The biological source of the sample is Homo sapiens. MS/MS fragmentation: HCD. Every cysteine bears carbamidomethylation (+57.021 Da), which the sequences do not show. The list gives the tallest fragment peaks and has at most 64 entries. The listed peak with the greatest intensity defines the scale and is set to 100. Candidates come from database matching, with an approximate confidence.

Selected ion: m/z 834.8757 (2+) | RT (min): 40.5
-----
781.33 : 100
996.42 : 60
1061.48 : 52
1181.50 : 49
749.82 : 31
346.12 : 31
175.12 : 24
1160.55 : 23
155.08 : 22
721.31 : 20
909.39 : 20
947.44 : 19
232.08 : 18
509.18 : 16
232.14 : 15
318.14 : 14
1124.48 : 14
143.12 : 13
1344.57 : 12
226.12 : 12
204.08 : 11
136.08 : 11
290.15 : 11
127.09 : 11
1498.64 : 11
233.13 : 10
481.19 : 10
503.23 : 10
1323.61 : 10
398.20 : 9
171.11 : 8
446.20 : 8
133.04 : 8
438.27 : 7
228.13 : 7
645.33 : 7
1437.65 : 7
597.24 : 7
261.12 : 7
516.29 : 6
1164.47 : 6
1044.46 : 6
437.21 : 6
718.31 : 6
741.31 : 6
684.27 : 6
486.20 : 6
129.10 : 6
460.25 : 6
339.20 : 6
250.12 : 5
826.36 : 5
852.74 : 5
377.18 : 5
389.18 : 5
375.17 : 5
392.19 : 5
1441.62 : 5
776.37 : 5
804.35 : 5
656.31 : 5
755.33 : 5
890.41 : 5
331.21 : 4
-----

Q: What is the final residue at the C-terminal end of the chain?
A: Arginine (R)

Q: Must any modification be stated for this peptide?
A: No, none.

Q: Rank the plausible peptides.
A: AVGPYGQSQPSCFDR, probability 99%

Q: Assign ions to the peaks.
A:
  127.09 int(GP-CO)
  133.04 immonium C(cam)
  136.08 immonium Y
  143.12 a2
  155.08 int(GP)
  171.11 b2
  175.12 y1
  226.12 int(QP)
  228.13 b3
  233.13 int(PY-CO)
  261.12 int(PY)
  290.15 y2
  318.14 int(GPY)
  375.17 int(GPYG)
  437.21 y3
  446.20 int(PYGQ)
  597.24 y4
  656.31 b7-NH3
  684.27 y5
  721.31 y12^2
  741.31 y13-NH3^2
  749.82 y13^2
  781.33 y6
  826.36 precursor-NH3^2
  909.39 y7
  996.42 y8
  1124.48 y9
  1164.47 y10-NH3
  1181.50 y10
  1344.57 y11
  1441.62 y12
  1498.64 y13

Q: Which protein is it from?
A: Reactive oxygen species modulator 1 (ROMO1, P60602), residues 4 to 18.

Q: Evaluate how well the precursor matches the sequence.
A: The expected m/z is 834.8754, making the error +0.4 ppm.

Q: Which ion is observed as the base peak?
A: Assignment for m/z 781.33: y6, i.e. the last 6 residues (PSCFDR), charge 1+.